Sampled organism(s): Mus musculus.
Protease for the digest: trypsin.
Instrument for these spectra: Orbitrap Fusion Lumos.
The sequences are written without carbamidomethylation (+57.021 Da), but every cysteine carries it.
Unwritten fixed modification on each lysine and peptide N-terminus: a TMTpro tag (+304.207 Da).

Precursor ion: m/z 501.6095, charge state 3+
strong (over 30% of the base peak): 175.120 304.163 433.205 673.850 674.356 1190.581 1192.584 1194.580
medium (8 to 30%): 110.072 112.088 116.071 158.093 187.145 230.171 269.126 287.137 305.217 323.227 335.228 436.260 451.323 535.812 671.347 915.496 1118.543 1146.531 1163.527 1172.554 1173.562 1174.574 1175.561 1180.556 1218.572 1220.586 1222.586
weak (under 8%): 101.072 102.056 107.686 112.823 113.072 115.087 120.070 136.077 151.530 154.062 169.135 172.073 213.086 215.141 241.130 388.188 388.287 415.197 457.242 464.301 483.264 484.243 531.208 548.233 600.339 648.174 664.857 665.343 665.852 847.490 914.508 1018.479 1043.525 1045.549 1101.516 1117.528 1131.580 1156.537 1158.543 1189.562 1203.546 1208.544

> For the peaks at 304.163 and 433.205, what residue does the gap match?
Observed 129.042, residue mass 129.043, matched to glutamate (E).

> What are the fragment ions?
ion	m/z
y1+	175.12
y3+	433.21
y2+	304.16
y1-NH3+	158.09
b4++	535.81
whole tag	305.22
imm(R-NH3)	112.09
b1+	436.26
y2-NH3+	287.14
b5++	600.34
y3-H2O+	415.20
imm(E)	102.06
y4+	548.23
y4-NH3+	531.21
b6++	664.86

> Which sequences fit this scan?
- MSKDEER (prob. 0.98)

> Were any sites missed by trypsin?
The chain stayed uncut after K3, which makes 1.

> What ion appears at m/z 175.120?
You are looking at y1+ at m/z 175.120, which corresponds to the last residue (R), charge 1+.

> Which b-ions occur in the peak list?
b1, b4, b5 and b6.